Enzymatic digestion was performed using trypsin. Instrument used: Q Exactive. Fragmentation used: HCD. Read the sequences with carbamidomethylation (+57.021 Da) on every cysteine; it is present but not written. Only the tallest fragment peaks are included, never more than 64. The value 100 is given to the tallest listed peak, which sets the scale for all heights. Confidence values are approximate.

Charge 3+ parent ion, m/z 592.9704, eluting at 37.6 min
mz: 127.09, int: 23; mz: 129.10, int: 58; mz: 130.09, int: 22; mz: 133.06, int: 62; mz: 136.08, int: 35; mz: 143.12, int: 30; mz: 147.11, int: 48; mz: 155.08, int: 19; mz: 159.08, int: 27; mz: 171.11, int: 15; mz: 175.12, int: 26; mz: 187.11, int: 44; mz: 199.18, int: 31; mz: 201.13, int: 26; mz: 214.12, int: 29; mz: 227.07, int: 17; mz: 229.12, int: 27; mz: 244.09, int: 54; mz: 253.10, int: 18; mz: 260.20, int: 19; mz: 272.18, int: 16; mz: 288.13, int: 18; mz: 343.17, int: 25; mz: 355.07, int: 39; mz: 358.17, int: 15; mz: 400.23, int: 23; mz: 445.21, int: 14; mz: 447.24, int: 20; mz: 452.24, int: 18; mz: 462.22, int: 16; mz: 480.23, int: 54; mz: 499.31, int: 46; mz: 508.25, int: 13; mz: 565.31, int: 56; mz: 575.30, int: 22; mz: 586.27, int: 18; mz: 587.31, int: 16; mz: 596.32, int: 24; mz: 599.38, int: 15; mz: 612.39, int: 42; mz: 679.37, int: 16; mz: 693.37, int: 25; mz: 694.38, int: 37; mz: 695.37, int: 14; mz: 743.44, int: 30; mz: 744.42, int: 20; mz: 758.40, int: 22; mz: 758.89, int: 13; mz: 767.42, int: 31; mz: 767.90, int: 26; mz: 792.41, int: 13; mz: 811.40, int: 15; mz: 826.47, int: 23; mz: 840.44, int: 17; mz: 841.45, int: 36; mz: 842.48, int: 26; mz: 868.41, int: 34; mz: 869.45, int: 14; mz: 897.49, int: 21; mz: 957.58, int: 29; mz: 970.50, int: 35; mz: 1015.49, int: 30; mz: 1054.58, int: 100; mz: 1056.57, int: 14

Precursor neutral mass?
1775.889 Da. Working: subtract the proton mass 1.00728 from the m/z, then multiply by 3.

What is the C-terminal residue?
R = arginine.

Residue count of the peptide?
Peptide length = 15 residues.

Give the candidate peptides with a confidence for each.
DQENVHPDVMLVQPR
Match probability: 0.99
Other possibilities: nothing close

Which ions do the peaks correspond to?
y1 175.12, b2-NH3 227.07, b2 244.09, y2 272.18, ENV internal 343.17, y3 400.23, ENVH internal 480.23, y4 499.31, y10-H2O^2 587.31, y10^2 596.32, y5 612.39, y6 743.44, y13-H2O^2 758.40, y13-NH3^2 758.89, y13^2 767.42, y9 1054.58